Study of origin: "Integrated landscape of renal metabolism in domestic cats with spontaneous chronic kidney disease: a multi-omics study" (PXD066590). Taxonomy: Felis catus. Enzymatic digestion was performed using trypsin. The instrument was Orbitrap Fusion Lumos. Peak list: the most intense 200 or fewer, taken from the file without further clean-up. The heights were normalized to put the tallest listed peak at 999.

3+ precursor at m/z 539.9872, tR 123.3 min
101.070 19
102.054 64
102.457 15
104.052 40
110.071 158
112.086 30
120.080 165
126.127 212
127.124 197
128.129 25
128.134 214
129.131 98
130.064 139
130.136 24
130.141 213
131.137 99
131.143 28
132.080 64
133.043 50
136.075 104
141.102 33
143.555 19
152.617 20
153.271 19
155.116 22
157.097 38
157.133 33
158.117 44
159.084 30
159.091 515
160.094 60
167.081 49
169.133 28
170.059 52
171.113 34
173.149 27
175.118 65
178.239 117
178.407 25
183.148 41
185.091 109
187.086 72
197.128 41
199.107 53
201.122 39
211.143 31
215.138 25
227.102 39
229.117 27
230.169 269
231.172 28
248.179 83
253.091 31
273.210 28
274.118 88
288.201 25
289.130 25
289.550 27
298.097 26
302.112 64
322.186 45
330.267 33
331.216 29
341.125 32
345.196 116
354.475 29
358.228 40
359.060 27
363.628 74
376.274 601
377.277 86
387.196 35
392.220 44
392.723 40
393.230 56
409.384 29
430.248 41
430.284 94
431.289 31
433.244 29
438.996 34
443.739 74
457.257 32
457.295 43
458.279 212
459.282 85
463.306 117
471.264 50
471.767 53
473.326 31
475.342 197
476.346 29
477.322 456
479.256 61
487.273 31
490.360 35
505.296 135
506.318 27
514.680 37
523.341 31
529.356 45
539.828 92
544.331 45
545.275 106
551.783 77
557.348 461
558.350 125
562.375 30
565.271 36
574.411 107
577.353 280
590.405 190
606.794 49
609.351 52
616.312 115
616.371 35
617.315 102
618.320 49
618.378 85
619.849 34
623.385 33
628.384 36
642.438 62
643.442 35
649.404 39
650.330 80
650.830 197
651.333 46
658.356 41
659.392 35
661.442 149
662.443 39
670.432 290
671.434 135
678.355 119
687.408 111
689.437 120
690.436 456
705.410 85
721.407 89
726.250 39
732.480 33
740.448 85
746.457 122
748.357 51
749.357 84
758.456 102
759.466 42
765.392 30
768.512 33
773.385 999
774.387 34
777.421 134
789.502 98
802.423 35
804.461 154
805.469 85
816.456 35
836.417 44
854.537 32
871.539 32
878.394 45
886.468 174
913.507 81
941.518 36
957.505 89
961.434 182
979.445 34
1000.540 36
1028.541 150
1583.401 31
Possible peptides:
  [TMT6plex]-EADLDIAAITK[TMT6plex] 99%
PTMs: a TMT 6/10/11-plex tag on the N-terminus and a TMT 6/10/11-plex tag on K11
Molecular formula: C66[13C]8H126N14[15N]2O23
Monoisotopic mass: 1616.9391 Da
Matched intensity: 31%
Bond coverage: 9 of 10
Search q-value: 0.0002
From protein: Nuclear pore complex protein (NUP107, A0ABI7WW22)
Position in protein: 627-637
Organism: Felis catus
Precursor neutral mass: 1616.940 Da
Order taken from the database: E1-A2
Assignments: 376.274 -> y1 | 477.322 -> y2 | 590.405 -> y3 | 661.442 -> y4 | 732.480 -> y5 | 430.248 -> b2 | 545.275 -> b3 | 658.356 -> b4 | 773.385 -> b5 | 886.468 -> b6 | 957.505 -> b7 | 1028.541 -> b8 | 358.228 -> y5-NH3^2+ | 331.216 -> a1 | 102.054 -> imm(E) | 230.169 -> cleaved tag | 126.127 -> reporter ion | 127.124 -> reporter ion | 128.129 -> reporter ion | 128.134 -> reporter ion | 129.131 -> reporter ion | 130.136 -> reporter ion | 130.141 -> reporter ion | 131.137 -> reporter ion | 131.143 -> reporter ion | 231.172 -> cleaved tag 13C | 377.277 -> y1 13C | 662.443 -> y4 13C | 774.387 -> b5 13C